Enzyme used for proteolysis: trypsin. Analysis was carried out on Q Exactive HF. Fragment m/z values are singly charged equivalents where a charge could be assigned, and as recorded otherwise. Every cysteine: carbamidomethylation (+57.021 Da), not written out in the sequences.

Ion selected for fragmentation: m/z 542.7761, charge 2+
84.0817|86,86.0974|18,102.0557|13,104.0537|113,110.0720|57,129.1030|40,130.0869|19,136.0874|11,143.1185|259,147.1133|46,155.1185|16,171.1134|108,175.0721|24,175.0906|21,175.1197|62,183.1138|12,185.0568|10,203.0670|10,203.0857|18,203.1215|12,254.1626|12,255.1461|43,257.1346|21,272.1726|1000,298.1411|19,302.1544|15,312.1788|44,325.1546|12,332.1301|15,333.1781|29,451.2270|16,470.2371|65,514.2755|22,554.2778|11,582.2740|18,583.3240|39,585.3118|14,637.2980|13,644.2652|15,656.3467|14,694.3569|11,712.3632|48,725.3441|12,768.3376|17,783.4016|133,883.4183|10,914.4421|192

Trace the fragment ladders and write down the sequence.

The precursor sits at m/z 542.7761 with charge 2+, so the neutral mass is 1083.538 Da.

y series, reading in from the C-terminus, initial value water plus a proton (19.018):
y1 147.1133: +128.0955 = K
y(n) 333.1781: +186.0648 = a gap, perhaps W, or A + D, or E + G
y(n) 470.2371: +137.0590 = H
y(n) 583.3240: +113.0869 = L/I
y(n) 712.3632: +129.0392 = E
y(n) 783.4016: +71.0384 = A
y(n) 914.4421: +131.0405 = M
MH+ exceeds the last y ion by 170.10, corresponding to a gap, perhaps A + V, or G + L/I

b series from the N-terminal end, starting value H+ (1.007):
b2 171.1134: +170.1061 = a gap, perhaps A + V, or G + L/I
b3 302.1544: +131.0410 = M

Combined: {170.1061}MAELH{186.0648}K. These steps give only the mass of each gap. Any L could be I.

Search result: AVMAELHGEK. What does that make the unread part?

- AV: calculated 170.106, observed 170.1061
- GE: calculated 186.064, observed 186.0648
Calculated mass 1083.538 Da; observed 1083.538 Da.

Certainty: confident, 99%
Assigned peaks:
  84.0817 imm K-NH3
  86.0974 imm L/I
  102.0557 imm E
  104.0537 imm M
  110.0720 imm H
  129.1030 y1-H2O
  130.0869 y1-NH3
  143.1185 a2
  147.1133 y1
  171.1134 b2
  175.0906 int. MA-CO
  203.0857 int. MA
  302.1544 b3
  332.1301 int. MAE
  333.1781 y3
  470.2371 y4
  583.3240 y5
  694.3569 y6-H2O
  712.3632 y6
  783.4016 y7
  914.4421 y8